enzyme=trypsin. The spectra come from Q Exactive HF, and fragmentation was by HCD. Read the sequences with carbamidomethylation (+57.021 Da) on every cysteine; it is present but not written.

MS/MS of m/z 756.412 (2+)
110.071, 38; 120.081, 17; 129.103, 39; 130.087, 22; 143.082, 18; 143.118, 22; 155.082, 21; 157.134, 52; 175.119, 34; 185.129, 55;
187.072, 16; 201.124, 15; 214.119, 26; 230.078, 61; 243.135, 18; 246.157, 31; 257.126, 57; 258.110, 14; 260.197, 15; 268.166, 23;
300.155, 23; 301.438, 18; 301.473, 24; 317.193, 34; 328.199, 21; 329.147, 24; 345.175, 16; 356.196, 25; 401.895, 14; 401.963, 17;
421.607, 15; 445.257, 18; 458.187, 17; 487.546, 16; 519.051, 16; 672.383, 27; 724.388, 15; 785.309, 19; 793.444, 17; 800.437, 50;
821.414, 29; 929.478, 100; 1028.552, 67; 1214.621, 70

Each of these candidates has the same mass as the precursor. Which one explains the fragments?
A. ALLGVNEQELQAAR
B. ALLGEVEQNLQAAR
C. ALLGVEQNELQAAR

Chosen: B (ALLGEVEQNLQAAR).

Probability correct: 99%
Peak labels:
internal AA 143.082
a2 157.134
y1 175.119
b2 185.129
internal GE 187.072
y2 246.157
internal EQ 258.110
internal LGE 300.155
y3 317.193
internal QNL 356.196
y4 445.257
y6 672.383
y7 800.437
y8 929.478
y9 1028.552
y11 1214.621